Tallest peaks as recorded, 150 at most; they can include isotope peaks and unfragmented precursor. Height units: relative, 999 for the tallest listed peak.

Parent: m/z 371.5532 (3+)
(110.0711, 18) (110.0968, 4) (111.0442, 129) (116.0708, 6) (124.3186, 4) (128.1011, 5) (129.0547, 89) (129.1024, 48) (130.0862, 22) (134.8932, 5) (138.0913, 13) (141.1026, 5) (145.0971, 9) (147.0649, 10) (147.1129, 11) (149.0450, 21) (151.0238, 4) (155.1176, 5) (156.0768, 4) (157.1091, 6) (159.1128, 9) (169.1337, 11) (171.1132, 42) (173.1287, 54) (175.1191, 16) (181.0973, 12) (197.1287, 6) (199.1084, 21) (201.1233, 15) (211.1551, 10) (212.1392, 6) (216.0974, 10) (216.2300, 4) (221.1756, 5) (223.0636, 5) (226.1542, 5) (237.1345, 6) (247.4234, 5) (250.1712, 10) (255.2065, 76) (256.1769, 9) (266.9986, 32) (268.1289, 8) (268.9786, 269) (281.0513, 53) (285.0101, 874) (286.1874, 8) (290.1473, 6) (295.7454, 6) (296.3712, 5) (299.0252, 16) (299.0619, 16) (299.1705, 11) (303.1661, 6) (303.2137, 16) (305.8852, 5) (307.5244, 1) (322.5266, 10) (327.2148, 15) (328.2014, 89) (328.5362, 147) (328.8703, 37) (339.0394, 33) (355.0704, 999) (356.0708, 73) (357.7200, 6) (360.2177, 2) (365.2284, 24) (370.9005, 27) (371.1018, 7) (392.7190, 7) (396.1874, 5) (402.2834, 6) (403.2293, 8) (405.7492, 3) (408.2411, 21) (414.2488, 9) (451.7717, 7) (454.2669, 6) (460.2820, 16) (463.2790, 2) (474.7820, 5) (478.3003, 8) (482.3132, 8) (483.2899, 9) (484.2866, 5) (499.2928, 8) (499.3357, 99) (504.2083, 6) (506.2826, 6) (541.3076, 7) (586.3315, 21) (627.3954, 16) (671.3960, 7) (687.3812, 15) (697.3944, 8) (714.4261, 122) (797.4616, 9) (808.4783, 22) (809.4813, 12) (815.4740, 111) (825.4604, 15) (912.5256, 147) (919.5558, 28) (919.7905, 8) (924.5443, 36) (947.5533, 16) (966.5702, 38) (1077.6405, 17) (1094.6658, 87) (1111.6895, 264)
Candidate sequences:
#1 VTPTSQPVRK	0.99
Elemental formula: C48H85N15O15
Bonds covered: 8 of 9
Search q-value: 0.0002
From protein: Sialomucin core protein 24 (CD164, Q04900)
Protein positions: 149-158
Order taken from the database: V1-T2
Annotated peaks: y8 912.5256, y6 714.4261, y7 815.4740, y4 499.3357, a2 173.1287, y1-H2O 129.1024, y1-NH3 130.0862, y7++ 408.2411, y5 627.3954, y2 303.2137, b2 201.1233, y1 147.1129, y4++ 250.1712, y7-H2O 797.4616, y6-NH3 697.3944, y2-NH3 286.1874, y4-NH3 482.3132, y6++ 357.7200, y3 402.2834

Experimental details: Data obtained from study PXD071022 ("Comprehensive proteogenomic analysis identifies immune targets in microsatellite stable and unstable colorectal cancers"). The sample is from Homo sapiens. Sample conditions: material: primary tumor tissue (colon); clinical group: colorectal adenocarcinoma; extract: HLA class I peptides (W6/32 immunoprecipitation). Which protease was used? None; the peptides were measured undigested. The mass spectrometer used for acquisition was Orbitrap Ascend.